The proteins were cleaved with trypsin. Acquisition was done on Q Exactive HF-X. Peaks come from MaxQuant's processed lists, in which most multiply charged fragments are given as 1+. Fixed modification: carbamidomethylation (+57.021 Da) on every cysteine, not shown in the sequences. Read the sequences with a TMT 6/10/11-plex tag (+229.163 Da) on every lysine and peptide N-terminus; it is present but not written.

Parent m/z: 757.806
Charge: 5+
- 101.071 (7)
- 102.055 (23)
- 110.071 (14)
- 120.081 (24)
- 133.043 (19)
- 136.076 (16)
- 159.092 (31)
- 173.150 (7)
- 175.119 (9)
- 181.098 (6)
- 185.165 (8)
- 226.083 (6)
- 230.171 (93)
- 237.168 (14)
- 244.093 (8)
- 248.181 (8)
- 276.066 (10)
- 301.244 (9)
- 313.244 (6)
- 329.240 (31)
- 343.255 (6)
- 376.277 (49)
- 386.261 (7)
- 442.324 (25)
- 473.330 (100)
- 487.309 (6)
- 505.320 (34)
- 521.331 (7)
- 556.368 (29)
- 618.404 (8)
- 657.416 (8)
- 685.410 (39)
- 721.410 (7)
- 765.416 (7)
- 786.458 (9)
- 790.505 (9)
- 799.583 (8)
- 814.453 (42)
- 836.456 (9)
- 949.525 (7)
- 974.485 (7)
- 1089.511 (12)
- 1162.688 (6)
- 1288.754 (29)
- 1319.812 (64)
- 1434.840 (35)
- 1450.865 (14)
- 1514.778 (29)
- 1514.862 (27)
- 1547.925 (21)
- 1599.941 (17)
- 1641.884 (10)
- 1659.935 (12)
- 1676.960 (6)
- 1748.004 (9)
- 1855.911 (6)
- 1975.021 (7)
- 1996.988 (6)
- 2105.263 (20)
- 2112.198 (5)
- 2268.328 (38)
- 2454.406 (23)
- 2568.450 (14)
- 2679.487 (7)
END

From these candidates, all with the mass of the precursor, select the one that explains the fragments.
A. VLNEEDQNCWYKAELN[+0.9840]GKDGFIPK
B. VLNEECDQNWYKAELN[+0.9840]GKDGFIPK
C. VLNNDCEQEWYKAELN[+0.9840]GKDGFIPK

B, i.e. VLNEECDQNWYKAELN[+0.9840]GKDGFIPK.

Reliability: 99%
Fragment ions: immonium Q at 101.071, immonium E at 102.055, immonium F at 120.081, immonium C(cam) at 133.043, immonium Y at 136.076, immonium W at 159.092, int. NE-H2O at 226.083, whole tag at 230.171, y2++ at 237.168, int. NE at 244.093, int. CD at 276.066, a1 at 301.244, b1 at 329.240, y1 at 376.277, b2 at 442.324, y2 at 473.330, int. YK at 521.331, b3 at 556.368, a4 at 657.416, b4 at 685.410, int. YKAE at 721.410, a5 at 786.458, y5 at 790.505, b5 at 814.453, b6 at 974.485, b7 at 1089.511, y8 at 1319.812, y9 at 1434.840, y10 at 1547.925, y11-NH3 at 1659.935, y11 at 1676.960, y12 at 1748.004, y13 at 2105.263, y14 at 2268.328, y15 at 2454.406, y16 at 2568.450, y17-NH3 at 2679.487